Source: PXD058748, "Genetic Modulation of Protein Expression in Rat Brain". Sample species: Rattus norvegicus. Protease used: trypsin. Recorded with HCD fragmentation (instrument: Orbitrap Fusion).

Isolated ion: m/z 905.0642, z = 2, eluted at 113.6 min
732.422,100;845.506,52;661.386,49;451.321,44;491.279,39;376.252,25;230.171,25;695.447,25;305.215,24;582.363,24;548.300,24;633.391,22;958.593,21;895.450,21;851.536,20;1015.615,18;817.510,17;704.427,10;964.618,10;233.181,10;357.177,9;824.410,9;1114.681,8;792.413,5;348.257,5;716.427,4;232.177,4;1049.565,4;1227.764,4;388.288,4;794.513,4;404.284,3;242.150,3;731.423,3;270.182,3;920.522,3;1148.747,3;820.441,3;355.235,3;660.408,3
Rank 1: [TMTpro]-ADGLAIIGVLMK[TMTpro] - almost certain
PTMs: a TMTpro tag on the N-terminus and a TMTpro tag on K12; Molecular formula: C70[13C]14H147N15[15N]4O21S; Mass error: +2.6 ppm; Protein: Carbonic anhydrase 1 (Ca1, B0BNN3); Location: 139-150; Taxon: Rattus norvegicus
Explained peaks:
  732.422 b5
  845.506 b6
  661.386 b4
  451.321 y1
  491.279 b2
  376.252 b1
  695.447 y3
  305.215 tag ion
  582.363 y2
  548.300 b3
  633.391 a4
  958.593 b7
  851.536 y5
  1015.615 b8
  817.510 a6
  704.427 a5
  964.618 y6
  357.177 internal-DGLA
  1114.681 b9
  348.257 a1
  1227.764 b10
  794.513 y4
  242.150 internal-GLA
  270.182 internal-IGV
  1148.747 y8
  355.235 internal-GLAI